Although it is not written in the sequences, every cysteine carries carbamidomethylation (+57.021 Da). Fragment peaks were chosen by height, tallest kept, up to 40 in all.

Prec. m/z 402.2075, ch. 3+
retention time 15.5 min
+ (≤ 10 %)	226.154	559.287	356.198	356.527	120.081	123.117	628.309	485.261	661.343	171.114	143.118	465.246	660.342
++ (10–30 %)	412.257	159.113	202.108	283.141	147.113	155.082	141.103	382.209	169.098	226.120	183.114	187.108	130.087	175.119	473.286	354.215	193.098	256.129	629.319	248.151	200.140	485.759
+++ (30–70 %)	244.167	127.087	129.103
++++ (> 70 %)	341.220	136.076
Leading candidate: GPQVYTM[Oxidation]APPK, probability 99%
Modified residues: oxidation on M7 | Error: +4.0 ppm | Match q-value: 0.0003 | Observed mass: 1203.601 Da | Order taken from the database: G1-P2
Peak labels:
a2+	127.087
y1-H2O+	129.103
y1-NH3+	130.087
imm Y	136.076
AP-CO internal	141.103
y1+	147.113
b2+	155.082
AP internal	169.098
y3++	171.114
PQ internal	226.120
y2-H2O+	226.154
y2+	244.167
b3+	283.141
y3+	341.220
a4+	354.215
b4+	382.209
y4+	412.257
y5+	559.287
b6-H2O+	628.309
y6+	660.342

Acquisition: The sample comes from Homo sapiens. Sample conditions: strain: HEK293T; material: cell lysate; genotype: empty vector; extract: anti-Flag immunoprecipitation. The protease here was trypsin. Acquired on LTQ Orbitrap with HCD.